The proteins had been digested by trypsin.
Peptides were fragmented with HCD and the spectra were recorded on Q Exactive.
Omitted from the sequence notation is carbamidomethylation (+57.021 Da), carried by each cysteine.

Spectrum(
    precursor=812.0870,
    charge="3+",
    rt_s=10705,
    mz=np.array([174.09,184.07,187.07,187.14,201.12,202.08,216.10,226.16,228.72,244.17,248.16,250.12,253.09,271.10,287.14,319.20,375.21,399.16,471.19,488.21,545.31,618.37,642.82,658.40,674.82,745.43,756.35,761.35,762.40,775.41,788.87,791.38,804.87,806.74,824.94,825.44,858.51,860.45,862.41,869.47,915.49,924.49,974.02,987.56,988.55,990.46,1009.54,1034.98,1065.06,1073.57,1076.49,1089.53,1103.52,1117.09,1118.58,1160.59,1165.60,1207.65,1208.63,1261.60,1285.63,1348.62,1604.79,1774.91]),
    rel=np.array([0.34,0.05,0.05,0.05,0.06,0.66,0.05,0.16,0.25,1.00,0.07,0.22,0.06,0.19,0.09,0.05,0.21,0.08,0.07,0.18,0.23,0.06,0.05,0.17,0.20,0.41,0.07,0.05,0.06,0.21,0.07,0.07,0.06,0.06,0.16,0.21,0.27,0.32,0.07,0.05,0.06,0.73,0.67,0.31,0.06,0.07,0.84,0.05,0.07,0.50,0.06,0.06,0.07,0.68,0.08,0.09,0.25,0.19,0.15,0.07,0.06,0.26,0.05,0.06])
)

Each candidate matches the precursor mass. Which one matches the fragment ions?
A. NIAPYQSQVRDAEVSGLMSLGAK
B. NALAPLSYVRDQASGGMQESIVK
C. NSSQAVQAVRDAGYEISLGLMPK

Select C (NSSQAVQAVRDAGYEISLGLMPK). Matched fragment ions of the b and y series: 1 for A, 2 for B and 21 for C.

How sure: almost certain
Explained peaks:
174.09,a2
184.07,b2-H2O
187.07,int. DA
201.12,int. IS
202.08,b2
216.10,int. SQ
226.16,y2-H2O
244.17,y2
271.10,b3-H2O
287.14,int. SQA
375.21,y3
399.16,b4-H2O
471.19,b5-NH3
488.21,b5
545.31,y5
642.82,b13++
658.40,y6
745.43,y7
775.41,y14++
788.87,b15++
824.94,y15++
825.44,y15++ 13C
858.51,y8
860.45,y16++
915.49,y17-H2O++
924.49,y17++
974.02,y18++
987.56,y9
1009.54,y19++
1065.06,y20-NH3++
1073.57,y20++
1117.09,y21++
1160.59,y22++
1207.65,y11